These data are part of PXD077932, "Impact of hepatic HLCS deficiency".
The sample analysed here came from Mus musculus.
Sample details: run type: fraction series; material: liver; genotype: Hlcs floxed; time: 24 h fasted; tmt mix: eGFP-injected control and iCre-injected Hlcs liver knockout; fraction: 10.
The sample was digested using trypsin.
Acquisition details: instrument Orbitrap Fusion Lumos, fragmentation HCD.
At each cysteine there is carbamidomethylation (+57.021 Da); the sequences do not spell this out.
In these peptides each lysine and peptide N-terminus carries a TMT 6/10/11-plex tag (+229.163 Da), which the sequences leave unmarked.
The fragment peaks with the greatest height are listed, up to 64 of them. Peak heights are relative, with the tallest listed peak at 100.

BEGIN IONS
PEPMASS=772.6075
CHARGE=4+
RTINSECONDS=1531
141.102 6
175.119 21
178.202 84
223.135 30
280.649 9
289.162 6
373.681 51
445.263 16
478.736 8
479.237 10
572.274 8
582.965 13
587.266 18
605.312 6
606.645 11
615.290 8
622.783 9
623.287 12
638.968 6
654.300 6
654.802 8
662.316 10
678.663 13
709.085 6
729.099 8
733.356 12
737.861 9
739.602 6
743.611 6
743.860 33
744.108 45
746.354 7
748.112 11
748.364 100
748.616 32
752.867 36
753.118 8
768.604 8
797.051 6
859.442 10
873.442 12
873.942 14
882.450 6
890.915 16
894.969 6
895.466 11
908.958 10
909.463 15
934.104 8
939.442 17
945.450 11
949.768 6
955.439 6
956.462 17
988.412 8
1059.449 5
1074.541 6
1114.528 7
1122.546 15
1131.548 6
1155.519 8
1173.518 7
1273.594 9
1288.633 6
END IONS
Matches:
  DGAERES[Phospho]PRPPAAAEAPAGSDGEDGGRR | likely, 75%
Neutral mass: 3086.401 Da
Annotation: 175.119 [y1+], 223.135 [y4++], 280.649 [y5++], 373.681 [y7++], 445.263 [y4+], 478.736 [b7-H3PO4++], 572.274 [b14+++], 587.266 [y12++], 605.312 [b9-H3PO4++], 615.290 [b15+++], 622.783 [y13++], 623.287 [y13++ isotope], 638.968 [b16+++], 654.300 [b9++], 654.802 [b9++ isotope], 678.663 [y21+++], 746.354 [y7+], 748.112 [p-H3PO4++++], 873.442 [b15-H3PO4++], 873.942 [b15-H3PO4++ isotope], 890.915 [y19++], 908.958 [b16-H3PO4++], 909.463 [b16-H3PO4++ isotope], 956.462 [b7-H3PO4+], 988.412 [y10-NH3+], 1059.449 [y11-NH3+], 1122.546 [b21-H3PO4++], 1155.519 [y12-H2O+], 1173.518 [y12+]